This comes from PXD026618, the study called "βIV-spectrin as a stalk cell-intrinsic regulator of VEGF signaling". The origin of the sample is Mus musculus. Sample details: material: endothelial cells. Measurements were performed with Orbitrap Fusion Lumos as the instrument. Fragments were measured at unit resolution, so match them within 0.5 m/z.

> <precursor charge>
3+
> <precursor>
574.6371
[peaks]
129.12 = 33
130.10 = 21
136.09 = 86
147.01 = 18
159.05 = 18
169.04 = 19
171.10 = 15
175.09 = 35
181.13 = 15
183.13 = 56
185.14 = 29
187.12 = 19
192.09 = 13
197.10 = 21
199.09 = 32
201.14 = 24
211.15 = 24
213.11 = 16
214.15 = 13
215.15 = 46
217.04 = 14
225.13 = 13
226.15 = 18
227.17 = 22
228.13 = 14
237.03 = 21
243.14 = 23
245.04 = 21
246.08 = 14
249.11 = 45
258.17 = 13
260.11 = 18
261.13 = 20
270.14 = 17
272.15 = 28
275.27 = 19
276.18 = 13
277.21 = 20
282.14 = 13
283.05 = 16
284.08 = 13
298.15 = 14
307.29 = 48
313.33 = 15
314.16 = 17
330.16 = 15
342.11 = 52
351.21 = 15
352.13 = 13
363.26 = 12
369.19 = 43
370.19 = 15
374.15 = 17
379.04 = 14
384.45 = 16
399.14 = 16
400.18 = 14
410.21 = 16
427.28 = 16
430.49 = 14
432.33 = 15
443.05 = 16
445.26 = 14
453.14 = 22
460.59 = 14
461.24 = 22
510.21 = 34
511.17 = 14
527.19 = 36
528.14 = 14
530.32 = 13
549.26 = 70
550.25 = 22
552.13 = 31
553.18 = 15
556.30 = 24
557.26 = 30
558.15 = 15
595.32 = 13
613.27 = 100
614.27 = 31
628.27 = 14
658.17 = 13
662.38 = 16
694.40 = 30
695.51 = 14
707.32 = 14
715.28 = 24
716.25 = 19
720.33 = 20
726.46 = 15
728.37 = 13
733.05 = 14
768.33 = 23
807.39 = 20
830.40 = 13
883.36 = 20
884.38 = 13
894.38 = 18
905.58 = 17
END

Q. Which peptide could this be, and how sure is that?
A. {"IYPLPEDPAIPM[+15.9949]PPR": 0.99}

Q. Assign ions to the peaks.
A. 613.27 (y5) | 136.09 (Y immonium) | 307.29 (y5²⁺) | 249.11 (a2) | 369.19 (y3) | 175.09 (y1) | 614.27 (y5 M+1) | 272.15 (y2) | 277.21 (b2) | 894.38 (y8) | 374.15 (b3) | 726.46 (y6) | 370.19 (y3 M+1)

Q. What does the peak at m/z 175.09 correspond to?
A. At m/z 175.09 the ion is y1, which denotes the last residue (R), charge 1+.

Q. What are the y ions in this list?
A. y1, y2, y3, y5, y6 and y8.

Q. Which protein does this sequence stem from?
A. Dysferlin (Dysf, Q9ESD7), residues 1561 to 1575.

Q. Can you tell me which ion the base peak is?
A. The peak at m/z 613.27 is the ion y5, which here means the last 5 residues (PMPPR), charge 1+.